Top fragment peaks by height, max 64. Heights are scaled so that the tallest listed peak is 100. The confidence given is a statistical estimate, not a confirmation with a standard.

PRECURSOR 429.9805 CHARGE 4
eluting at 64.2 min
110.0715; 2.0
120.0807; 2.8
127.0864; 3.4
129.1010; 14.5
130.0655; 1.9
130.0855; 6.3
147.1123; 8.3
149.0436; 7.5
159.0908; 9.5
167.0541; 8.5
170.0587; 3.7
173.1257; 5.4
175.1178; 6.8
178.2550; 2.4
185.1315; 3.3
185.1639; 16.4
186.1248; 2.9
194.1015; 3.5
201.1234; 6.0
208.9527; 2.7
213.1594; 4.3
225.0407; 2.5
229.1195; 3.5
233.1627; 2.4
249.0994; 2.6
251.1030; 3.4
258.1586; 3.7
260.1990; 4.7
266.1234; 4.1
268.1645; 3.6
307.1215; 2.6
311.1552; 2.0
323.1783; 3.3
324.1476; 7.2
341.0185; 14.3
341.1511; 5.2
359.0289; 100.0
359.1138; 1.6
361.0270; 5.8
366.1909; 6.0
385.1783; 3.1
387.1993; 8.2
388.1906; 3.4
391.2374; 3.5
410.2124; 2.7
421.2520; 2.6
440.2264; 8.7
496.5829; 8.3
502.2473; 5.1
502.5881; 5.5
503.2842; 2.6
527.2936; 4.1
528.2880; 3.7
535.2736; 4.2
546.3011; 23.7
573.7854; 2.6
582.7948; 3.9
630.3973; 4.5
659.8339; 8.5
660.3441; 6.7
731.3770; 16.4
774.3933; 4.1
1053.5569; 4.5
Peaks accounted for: a2 = 185.1639 | y6 = 731.3770 | y1-H2O = 129.1010 | immonium W = 159.0908 | y11^3 = 440.2264 | y11^2 = 659.8339 | y1 = 147.1123 | y1-NH3 = 130.0855 | y6^2 = 366.1909 | y12^3 = 502.2473 | y2 = 260.1990 | y9 = 1053.5569 | b2 = 213.1594 | y13^3 = 535.2736 | y10-NH3^2 = 582.7948 | y3 = 391.2374 | immonium H = 110.0715
Hits:
* LVWHQHGKPQDMLK, probability 0.99
Modifications: none
Chemical formula: C78H121N23O19S
Monoisotopic mass: 1715.8930 Da
Error: -0.0 ppm
Backbone bonds with an ion: 8 of 13
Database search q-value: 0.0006
Stretches of unproven order: H4-Q5, H6-K8, P9-D11

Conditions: The sample: organism: Saccharomyces cerevisiae. Cleavage enzyme: trypsin. The method of fragmentation was HCD.